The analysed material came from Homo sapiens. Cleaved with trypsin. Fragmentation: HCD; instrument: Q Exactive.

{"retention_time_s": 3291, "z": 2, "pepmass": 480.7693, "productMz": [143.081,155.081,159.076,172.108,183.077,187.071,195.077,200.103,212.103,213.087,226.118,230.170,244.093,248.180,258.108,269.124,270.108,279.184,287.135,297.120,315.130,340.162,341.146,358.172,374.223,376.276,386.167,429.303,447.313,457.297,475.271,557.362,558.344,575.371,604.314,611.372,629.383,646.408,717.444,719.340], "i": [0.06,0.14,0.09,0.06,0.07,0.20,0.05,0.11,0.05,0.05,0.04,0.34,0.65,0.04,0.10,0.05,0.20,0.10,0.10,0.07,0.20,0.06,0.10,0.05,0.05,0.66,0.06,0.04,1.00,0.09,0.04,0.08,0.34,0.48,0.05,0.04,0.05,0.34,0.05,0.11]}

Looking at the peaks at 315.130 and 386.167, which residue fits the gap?
That is a gap of 71.037, so it matches alanine (A) (residue mass 71.037).

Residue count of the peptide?
The peptide has 8 residues.

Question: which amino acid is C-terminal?
Lysine [K].

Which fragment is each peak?
y2+	447.313
y1+	376.276
b3+	244.093
y3+	575.371
tag ion	230.170
y3-NH3+	558.344
y4+	646.408
b4+	315.130
internal AD	187.071
internal AQ	200.103
internal ADA	258.108
a4+	287.135
internal AD-CO	159.076
y3-H2O+	557.362
b4-H2O+	297.120
internal AQ-CO	172.108
internal AA	143.081
b5+	386.167
y5+	717.444
y4-NH3+	629.383
a5+	358.172
y2-H2O+	429.303

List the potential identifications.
{"GADAAQAK[TMT6plex]": 0.99}